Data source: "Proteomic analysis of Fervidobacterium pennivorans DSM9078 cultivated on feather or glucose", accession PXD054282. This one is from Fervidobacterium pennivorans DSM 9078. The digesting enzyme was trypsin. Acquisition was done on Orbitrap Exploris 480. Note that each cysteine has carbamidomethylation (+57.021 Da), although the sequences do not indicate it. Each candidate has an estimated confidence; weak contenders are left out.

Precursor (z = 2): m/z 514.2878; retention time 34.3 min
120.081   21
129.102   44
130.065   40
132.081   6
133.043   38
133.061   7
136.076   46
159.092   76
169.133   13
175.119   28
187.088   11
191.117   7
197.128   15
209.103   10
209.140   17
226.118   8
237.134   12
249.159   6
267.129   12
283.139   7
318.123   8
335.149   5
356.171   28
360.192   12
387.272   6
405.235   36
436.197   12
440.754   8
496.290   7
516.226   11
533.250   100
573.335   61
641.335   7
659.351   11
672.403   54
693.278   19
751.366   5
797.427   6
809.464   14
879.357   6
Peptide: FAHVGELVR
Match probability: 99%
Calculated mass: 1026.5611 Da
Bond coverage: 6 of 8
Assignments:
120.081   21 <immonium F>
129.102   44 <none>
130.065   40 <none>
132.081   6 <none>
133.043   38 <none>
133.061   7 <none>
136.076   46 <none>
159.092   76 <none>
169.133   13 <none>
175.119   28 <y1>
187.088   11 <none>
191.117   7 <a2>
197.128   15 <none>
209.103   10 <none>
209.140   17 <none>
226.118   8 <none>
237.134   12 <none>
249.159   6 <none>
267.129   12 <none>
283.139   7 <none>
318.123   8 <none>
335.149   5 <none>
356.171   28 <b3>
360.192   12 <none>
387.272   6 <y3>
405.235   36 <y7++>
436.197   12 <none>
440.754   8 <y8++>
496.290   7 <none>
516.226   11 <none>
533.250   100 <none>
573.335   61 <y5>
641.335   7 <none>
659.351   11 <none>
672.403   54 <y6>
693.278   19 <none>
751.366   5 <none>
797.427   6 <none>
809.464   14 <y7>
879.357   6 <none>
Further peaks fit a co-eluting peptide: GNKPVYWCPTCR (3+), giving y2 335.149, y3 436.197, b5 496.290, y4 533.250, b6 659.351, y5 693.278, y6 879.357